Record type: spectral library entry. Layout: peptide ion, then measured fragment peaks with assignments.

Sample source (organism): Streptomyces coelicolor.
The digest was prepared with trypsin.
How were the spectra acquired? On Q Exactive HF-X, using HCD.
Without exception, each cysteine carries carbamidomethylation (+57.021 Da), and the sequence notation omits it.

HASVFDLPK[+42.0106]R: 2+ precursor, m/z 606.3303
101.071(3)
102.055(4)
104.053(4)
110.071(100) imm(H)
112.075(2)
112.087(2) imm(R-NH3)
113.071(2)
115.087(3)
116.070(2)
120.081(20) imm(F)
126.091(47) imm(K(ac)-NH3)
127.086(7)
129.092(2)
129.102(24)
130.065(3)
130.086(6)
136.076(28)
136.087(2)
138.066(6)
141.102(3)
143.117(4) imm(K(ac))
147.112(10)
156.077(5)
157.133(3)
158.092(4) y1-NH3+
159.076(4) int AS
159.091(5)
164.081(3)
166.060(5)
169.095(2) int SV-H2O
173.128(3)
175.119(21) y1+
181.108(32) a2+
183.148(3)
185.165(3)
186.123(3)
187.108(2) int SV
187.143(3)
199.107(3)
199.180(7)
201.086(3)
201.123(5)
204.134(4)
209.080(2)
209.103(76) b2+
209.137(2)
213.086(2)
215.114(2)
215.137(2)
226.118(3)
226.155(3)
227.176(3)
235.142(3)
240.133(4) int ASV-H2O
244.165(10)
248.113(5)
249.122(3)
249.158(4)
254.149(3)
258.144(3) int ASV
268.165(3) int PK[+42.0106]
272.171(9)
278.123(5) b3-H2O+
284.123(3)
296.134(8) b3+
308.170(5)
345.221(3) y2+
367.204(3)
373.181(2)
377.191(5) b4-H2O+
395.201(3) b4+
398.737(2)
399.237(4)
406.156(2)
425.250(12) y3-NH3+
442.276(8) y3+
444.216(5)
532.285(3)
555.360(33) y4+
556.251(13)
561.231(7)
579.290(5)
592.267(11)
597.326(8) precursor-H2O++
657.294(4) b6+
670.388(7) y5+
733.393(2)
742.393(3)
763.385(2)
770.380(2) b7+
771.381(3)
796.467(6)
798.464(4)
817.457(14) y6+
903.431(3)
916.526(8) y7+
917.514(3)
985.545(5) y8-H2O+
1003.555(47) y8+
1074.595(25) y9+
Assignment confidence: 99%